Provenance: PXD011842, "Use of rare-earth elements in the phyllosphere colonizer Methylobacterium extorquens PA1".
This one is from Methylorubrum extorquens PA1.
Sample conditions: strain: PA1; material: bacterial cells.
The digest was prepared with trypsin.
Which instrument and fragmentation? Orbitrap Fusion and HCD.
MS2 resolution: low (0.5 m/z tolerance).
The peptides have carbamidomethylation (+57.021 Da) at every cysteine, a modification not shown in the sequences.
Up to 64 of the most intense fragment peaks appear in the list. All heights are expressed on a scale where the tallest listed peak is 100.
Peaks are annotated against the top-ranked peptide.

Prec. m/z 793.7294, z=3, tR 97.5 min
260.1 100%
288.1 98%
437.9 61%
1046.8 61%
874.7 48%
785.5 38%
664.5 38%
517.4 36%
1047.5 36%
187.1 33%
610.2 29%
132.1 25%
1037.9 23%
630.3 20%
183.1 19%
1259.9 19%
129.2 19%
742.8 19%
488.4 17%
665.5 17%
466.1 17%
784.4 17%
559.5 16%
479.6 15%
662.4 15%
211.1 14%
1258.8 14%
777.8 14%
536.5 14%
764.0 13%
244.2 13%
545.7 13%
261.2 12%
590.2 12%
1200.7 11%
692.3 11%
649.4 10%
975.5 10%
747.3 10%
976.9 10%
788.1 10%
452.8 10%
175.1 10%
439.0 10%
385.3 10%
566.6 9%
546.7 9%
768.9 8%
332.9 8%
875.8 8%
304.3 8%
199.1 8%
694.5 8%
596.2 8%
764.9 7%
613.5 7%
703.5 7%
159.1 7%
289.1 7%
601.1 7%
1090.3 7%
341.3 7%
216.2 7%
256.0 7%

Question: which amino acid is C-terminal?
Residue: arginine (R).

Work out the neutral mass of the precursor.
Neutral mass: 2378.166 Da; formula: (m/z − 1.00728) × 3.

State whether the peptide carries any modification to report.
No modification to report.

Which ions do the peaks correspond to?
  175.1 y1
  517.4 y5
  664.5 y6
  332.9 y6 2+
  777.8 y7
  874.7 y8
  437.9 y8 2+
  975.5 y9
  488.4 y9 2+
  1258.8 y11
  630.3 y11 2+
  1046.8 y19 2+
  288.1 b2
  385.3 b3
  610.2 b11 2+
  1200.7 b11-H2O
  601.1 b11-H2O 2+
  260.1 a2
  788.1 precursor-H2O 3+
  159.1 imm W
  665.5 y6 isotope
  875.8 y8 isotope

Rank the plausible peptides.
TWPGSPHATWPWTPIFGGIDR 99%

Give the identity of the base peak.
m/z: 260.1 | Ion: a2 | Description: the first 2 residues (TW), charge 1+, minus CO

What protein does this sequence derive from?
Squalene--hopene cyclase (shc, A0A1S1NYH7), residues 224 to 244.

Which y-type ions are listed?
y1, y5, y6, y7, y8, y9, y11 and y19.

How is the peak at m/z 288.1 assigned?
The ion b2 gives the peak at m/z 288.1; it corresponds to the first 2 residues (TW), charge 1+.